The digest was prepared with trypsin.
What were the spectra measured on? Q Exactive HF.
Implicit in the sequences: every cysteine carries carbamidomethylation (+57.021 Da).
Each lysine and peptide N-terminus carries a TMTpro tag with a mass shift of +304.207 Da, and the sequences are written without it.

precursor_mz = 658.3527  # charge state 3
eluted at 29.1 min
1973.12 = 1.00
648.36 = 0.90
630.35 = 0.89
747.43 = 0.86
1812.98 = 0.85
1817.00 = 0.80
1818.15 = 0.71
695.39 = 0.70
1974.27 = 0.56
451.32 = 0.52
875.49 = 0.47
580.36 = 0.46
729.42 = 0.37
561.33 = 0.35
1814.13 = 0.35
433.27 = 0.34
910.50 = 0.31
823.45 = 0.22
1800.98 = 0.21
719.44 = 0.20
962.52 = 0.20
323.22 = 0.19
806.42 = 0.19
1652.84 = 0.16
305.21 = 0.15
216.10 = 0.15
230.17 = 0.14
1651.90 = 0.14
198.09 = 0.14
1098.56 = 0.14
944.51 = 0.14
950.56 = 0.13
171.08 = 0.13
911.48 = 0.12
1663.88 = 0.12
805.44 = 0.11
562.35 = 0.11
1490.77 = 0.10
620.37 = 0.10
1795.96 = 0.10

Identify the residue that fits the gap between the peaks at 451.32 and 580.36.
A gap of 129.04 fits glutamate (E), residue mass 129.04.

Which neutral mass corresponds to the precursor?
1972.036 Da = 3 × (m/z − 1.00728).

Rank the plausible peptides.
QQSVQSTSQDEK (confident)

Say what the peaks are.
y1 at 451.32, y2 at 580.36, y3 at 695.39, y4 at 823.45, y7 at 1098.56, b1 at 433.27, b2 at 561.33, b3 at 648.36, b4 at 747.43, b5 at 875.49, b6 at 962.52, y2-H2O at 562.35, y4-H2O at 805.44, y4-NH3 at 806.42, b3-H2O at 630.35, b4-H2O at 729.42, b6-H2O at 944.51, a3 at 620.37, a4 at 719.44, internal QS-H2O at 198.09, internal QS at 216.10, whole tag at 305.21

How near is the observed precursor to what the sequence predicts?
The computed m/z is 658.3526; the error is therefore +0.2 ppm.

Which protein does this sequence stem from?
WASH complex subunit 4 (Washc4, A0ABK0LHS6), residues 1090 to 1101.

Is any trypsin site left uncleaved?
Missed cleavages: none.

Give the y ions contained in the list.
y1, y2, y3, y4 and y7.